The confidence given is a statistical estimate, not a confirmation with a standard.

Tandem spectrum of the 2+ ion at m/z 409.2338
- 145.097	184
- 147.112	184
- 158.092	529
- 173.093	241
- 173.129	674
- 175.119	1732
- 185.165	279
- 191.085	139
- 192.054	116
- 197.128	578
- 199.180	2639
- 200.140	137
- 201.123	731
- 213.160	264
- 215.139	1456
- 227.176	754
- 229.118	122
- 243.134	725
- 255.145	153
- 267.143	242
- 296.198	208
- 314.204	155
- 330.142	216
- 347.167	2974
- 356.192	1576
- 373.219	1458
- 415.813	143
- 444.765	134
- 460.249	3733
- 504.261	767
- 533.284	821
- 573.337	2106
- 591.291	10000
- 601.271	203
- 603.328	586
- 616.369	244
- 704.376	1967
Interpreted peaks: 175.119 -> y1+, 373.219 -> y3+, 504.261 -> y4+, 591.291 -> y5+, 704.376 -> y6+, 227.176 -> b2+, 314.204 -> b3+, 158.092 -> y1-NH3+, 356.192 -> y3-NH3+, 296.198 -> b3-H2O+, 199.180 -> a2+, 173.129 -> LS-CO internal, 201.123 -> LS internal
Call: LLSMPTR
P(correct): 99%
Modifications: none | Chemical formula: C35H64N10O10S | Theoretical neutral mass: 816.4528 Da | Intensity explained: 59% | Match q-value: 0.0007 | Protein: Constitutive coactivator of PPAR-gamma-like protein 1 (FAM120A, Q9NZB2) | Position in protein: 532-538 | Species: Homo sapiens | Termini: one end was not made by the enzyme | Residues the ladder does not order: P5-T6

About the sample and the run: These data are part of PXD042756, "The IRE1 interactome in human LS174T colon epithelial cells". The sample derives from Homo sapiens. The sample: strain: LS174T; material: colon epithelial cell line. Proteins were proteolysed with trypsin. The mass spectrometer was Q Exactive. Fragments with a clear isotope pattern were recalculated as singly charged ions.